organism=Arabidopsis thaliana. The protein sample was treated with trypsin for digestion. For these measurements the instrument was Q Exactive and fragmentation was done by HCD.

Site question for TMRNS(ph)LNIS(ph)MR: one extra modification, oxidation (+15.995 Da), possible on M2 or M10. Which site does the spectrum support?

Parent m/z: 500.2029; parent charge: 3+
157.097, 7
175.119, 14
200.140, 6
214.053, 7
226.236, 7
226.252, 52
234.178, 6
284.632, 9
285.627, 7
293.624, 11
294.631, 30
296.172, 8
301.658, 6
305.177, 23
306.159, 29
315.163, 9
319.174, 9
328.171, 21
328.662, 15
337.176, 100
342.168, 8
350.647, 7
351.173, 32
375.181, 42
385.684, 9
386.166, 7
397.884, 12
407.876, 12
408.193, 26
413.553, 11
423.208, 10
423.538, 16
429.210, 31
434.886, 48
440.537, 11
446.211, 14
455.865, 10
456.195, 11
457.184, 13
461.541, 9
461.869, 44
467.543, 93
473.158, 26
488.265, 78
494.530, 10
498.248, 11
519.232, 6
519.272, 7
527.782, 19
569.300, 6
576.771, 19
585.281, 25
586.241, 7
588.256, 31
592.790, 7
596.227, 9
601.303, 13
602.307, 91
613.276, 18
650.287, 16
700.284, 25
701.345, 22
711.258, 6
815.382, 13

ion(s): y2 at 306.159, y3 at 473.158 and y5 at 700.284 | fits: M2 | does not fit: M10. Site: M2. Peptide: TM(ox)RNS(ph)LNIS(ph)MR.

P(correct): 99%
Peaks accounted for: y1 = 175.119 | y2 = 306.159 | y3 = 473.158 | y4 = 586.241 | y4^2 = 293.624 | y5 = 700.284 | y5^2 = 350.647 | b4 = 519.232 | b7^2 = 457.184 | y3-H3PO4 = 375.181 | y4-H3PO4 = 488.265 | y5-H3PO4 = 602.307 | y5-H3PO4^2 = 301.658 | y9-H3PO4^2 = 576.771 | y10-H3PO4^2 = 650.287 | b5-H3PO4 = 588.256 | b5-H3PO4^2 = 294.631 | b6-H3PO4 = 701.345 | b6-H3PO4^2 = 351.173 | b7-H3PO4 = 815.382 | b7-H3PO4^2 = 408.193 | precursor-H3PO4^3 = 467.543 | precursor-NH3^3 = 494.530